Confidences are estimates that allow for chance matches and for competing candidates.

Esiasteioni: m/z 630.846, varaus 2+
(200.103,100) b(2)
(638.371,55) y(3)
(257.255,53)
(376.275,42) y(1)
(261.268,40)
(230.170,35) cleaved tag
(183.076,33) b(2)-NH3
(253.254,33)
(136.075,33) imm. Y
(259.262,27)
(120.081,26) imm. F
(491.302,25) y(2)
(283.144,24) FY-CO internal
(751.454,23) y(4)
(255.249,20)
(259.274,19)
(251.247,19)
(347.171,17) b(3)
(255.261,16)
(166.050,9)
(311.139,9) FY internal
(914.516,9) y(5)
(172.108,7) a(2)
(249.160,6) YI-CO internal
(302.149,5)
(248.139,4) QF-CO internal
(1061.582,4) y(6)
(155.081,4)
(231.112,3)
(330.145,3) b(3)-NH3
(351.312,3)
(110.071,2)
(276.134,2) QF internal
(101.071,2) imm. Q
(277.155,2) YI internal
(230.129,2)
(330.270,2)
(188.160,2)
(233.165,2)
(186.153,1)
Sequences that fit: {"AQFYIFDK(tmt)": 0.99}
PTMs: a TMT 6/10/11-plex tag on K8
Formula: C59[13C]4H90N11[15N]O15
Matched intensity: 64%
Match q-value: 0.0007
Protein match: Insulin-like growth factor 2 mRNA-binding protein 1 (MGAL_10B074132, A0A8B6DGX5)
Residues: 494-501
Order not fixed by the main ion series: A1-Q2

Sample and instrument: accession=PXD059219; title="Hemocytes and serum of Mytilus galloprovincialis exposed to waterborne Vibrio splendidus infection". The material is from Mytilus galloprovincialis. Sample details: run type: fraction series; material: hemocytes; tmt mix: 5 control and 5 Vibrio splendidus infected pools; fraction: high pH fraction 5. Peptides were generated by digestion with trypsin. Mass spectrometer: LTQ Orbitrap Elite.